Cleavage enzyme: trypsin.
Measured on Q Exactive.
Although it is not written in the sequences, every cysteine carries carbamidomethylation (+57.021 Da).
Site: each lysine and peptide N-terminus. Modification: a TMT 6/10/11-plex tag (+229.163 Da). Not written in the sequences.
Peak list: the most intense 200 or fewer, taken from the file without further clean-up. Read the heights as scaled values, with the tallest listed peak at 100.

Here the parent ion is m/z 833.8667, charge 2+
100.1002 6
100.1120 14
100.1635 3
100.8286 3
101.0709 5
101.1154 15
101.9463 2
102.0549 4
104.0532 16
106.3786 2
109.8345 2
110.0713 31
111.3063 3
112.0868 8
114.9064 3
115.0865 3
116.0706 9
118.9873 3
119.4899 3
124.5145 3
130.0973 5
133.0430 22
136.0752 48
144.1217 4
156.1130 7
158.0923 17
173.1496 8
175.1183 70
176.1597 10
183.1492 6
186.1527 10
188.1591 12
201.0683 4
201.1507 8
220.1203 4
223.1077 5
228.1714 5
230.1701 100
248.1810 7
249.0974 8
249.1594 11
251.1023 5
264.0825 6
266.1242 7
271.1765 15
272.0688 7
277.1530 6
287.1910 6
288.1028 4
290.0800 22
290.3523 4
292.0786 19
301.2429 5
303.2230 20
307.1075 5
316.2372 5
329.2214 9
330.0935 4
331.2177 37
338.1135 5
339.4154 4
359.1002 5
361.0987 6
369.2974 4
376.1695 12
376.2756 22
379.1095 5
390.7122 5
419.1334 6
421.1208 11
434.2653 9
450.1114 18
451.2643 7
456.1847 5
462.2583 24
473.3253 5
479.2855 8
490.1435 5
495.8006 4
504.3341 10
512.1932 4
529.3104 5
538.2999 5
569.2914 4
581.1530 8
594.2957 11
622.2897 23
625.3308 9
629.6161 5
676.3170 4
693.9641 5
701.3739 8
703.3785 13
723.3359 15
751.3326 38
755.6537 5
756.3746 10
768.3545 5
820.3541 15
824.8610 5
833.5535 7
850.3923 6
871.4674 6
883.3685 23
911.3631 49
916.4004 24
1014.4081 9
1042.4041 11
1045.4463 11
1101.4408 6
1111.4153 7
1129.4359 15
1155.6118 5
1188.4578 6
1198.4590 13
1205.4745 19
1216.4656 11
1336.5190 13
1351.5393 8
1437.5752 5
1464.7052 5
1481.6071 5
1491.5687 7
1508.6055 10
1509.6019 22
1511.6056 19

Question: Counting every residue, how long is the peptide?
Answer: It contains 11 residues.

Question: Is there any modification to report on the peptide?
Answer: No modification to report.

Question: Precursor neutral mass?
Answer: Multiplying (m/z − 1.00728) by 2 gives a neutral mass of 1665.719 Da.

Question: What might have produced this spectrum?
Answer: TMCECMSSYLR
Certainty: near certain

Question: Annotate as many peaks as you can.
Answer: 102.0549 (immonium E) | 104.0532 (immonium M) | 112.0868 (immonium R-NH3) | 133.0430 (immonium C(cam)) | 136.0752 (immonium Y) | 158.0923 (y1-NH3) | 175.1183 (y1) | 223.1077 (int SY-CO) | 230.1701 (intact tag) | 249.1594 (int YL-CO) | 251.1023 (int SY) | 264.0825 (int MC-CO) | 271.1765 (y2-NH3) | 272.0688 (int CE-H2O) | 277.1530 (int YL) | 290.0800 (int CE) | 292.0786 (int MC) | 303.2230 (a1) | 331.2177 (b1) | 361.0987 (int CMS-H2O) | 379.1095 (int CMS) | 421.1208 (int MCE) | 434.2653 (a2) | 450.1114 (int CEC) | 451.2643 (y3) | 462.2583 (b2) | 538.2999 (y4) | 581.1530 (int MCEC) | 594.2957 (a3) | 622.2897 (b3) | 625.3308 (y5) | 723.3359 (a4) | 751.3326 (b4) | 756.3746 (y6) | 824.8610 (parent-H2O^2+) | 883.3685 (a5) | 911.3631 (b5) | 916.4004 (y7) | 1014.4081 (a6) | 1042.4041 (b6) | 1045.4463 (y8) | 1101.4408 (a7) | 1111.4153 (b7-H2O) | 1129.4359 (b7) | 1188.4578 (y9-NH3) | 1198.4590 (b8-H2O) | 1205.4745 (y9) | 1216.4656 (b8) | 1336.5190 (y10)

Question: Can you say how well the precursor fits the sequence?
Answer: m/z calculated: 833.8666. Resulting error: +0.2 ppm.